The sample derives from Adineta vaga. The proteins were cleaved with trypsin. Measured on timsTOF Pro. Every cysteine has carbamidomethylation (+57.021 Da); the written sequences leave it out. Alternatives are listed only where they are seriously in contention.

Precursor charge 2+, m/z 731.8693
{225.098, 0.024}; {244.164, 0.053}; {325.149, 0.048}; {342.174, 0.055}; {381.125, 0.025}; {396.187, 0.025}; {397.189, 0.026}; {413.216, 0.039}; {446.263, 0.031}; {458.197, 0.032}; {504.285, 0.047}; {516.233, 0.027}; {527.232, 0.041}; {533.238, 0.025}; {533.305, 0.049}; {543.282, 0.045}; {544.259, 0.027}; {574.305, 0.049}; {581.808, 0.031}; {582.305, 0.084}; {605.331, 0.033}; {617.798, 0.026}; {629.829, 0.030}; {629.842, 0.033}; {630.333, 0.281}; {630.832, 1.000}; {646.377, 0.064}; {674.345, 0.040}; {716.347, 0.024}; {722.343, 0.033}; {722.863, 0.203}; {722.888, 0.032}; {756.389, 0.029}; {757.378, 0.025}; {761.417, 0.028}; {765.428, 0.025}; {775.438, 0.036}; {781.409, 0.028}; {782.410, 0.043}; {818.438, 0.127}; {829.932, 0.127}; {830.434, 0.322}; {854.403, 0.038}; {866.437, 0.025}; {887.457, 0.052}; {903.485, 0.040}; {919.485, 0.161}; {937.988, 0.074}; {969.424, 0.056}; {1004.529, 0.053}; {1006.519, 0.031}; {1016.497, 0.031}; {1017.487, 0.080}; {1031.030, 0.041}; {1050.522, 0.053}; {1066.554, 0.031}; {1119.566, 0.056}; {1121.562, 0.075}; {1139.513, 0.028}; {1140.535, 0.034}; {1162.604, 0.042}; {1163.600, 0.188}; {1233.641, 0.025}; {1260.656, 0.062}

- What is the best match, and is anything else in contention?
  QNVAMTGEVSLTGR, 0.99

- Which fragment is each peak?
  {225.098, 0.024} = b_2-H2O; {244.164, 0.053} = unassigned; {325.149, 0.048} = b_3-NH3; {342.174, 0.055} = b_3; {381.125, 0.025} = unassigned; {396.187, 0.025} = b_4-NH3; {397.189, 0.026} = unassigned; {413.216, 0.039} = b_4; {446.263, 0.031} = unassigned; {458.197, 0.032} = unassigned; {504.285, 0.047} = unassigned; {516.233, 0.027} = unassigned; {527.232, 0.041} = b_5-NH3; {533.238, 0.025} = unassigned; {533.305, 0.049} = y_5; {543.282, 0.045} = unassigned; {544.259, 0.027} = b_5; {574.305, 0.049} = unassigned; {581.808, 0.031} = unassigned; {582.305, 0.084} = unassigned; {605.331, 0.033} = unassigned; {617.798, 0.026} = unassigned; {629.829, 0.030} = unassigned; {629.842, 0.033} = unassigned; {630.333, 0.281} = unassigned; {630.832, 1.000} = unassigned; {646.377, 0.064} = unassigned; {674.345, 0.040} = unassigned; {716.347, 0.024} = unassigned; {722.343, 0.033} = unassigned; {722.863, 0.203} = parent-H2O++; {722.888, 0.032} = unassigned; {756.389, 0.029} = unassigned; {757.378, 0.025} = unassigned; {761.417, 0.028} = y_7; {765.428, 0.025} = unassigned; {775.438, 0.036} = unassigned; {781.409, 0.028} = unassigned; {782.410, 0.043} = unassigned; {818.438, 0.127} = y_8; {829.932, 0.127} = unassigned; {830.434, 0.322} = unassigned; {854.403, 0.038} = unassigned; {866.437, 0.025} = unassigned; {887.457, 0.052} = unassigned; {903.485, 0.040} = unassigned; {919.485, 0.161} = y_9; {937.988, 0.074} = unassigned; {969.424, 0.056} = unassigned; {1004.529, 0.053} = unassigned; {1006.519, 0.031} = unassigned; {1016.497, 0.031} = unassigned; {1017.487, 0.080} = unassigned; {1031.030, 0.041} = unassigned; {1050.522, 0.053} = y_10; {1066.554, 0.031} = unassigned; {1119.566, 0.056} = unassigned; {1121.562, 0.075} = y_11; {1139.513, 0.028} = unassigned; {1140.535, 0.034} = unassigned; {1162.604, 0.042} = unassigned; {1163.600, 0.188} = unassigned; {1233.641, 0.025} = unassigned; {1260.656, 0.062} = unassigned